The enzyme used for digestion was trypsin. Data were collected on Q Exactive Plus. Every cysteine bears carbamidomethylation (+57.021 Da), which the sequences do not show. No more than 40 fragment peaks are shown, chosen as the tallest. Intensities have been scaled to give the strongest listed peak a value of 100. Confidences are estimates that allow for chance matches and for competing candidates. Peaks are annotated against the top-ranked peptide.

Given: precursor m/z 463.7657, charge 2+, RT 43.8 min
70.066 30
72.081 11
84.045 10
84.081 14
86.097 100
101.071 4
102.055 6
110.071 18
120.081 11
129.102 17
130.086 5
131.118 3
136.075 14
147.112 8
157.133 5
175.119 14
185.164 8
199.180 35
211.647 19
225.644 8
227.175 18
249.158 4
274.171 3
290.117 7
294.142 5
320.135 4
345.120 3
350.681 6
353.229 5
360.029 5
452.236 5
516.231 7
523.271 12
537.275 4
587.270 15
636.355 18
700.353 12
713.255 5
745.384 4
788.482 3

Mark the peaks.
86.10 is imm L/I, 199.18 is a2, 110.07 is imm H, 636.36 is y6-CH4SO, 227.18 is b2, 587.27 is y5, 175.12 is y1, 523.27 is y5-CH4SO, 700.35 is y6, 516.23 is y4, 350.68 is y6(2+), 452.24 is y4-CH4SO, 294.14 is y5(2+)

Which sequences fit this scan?
LLLAGM[+15.9949]HR
How sure: 98%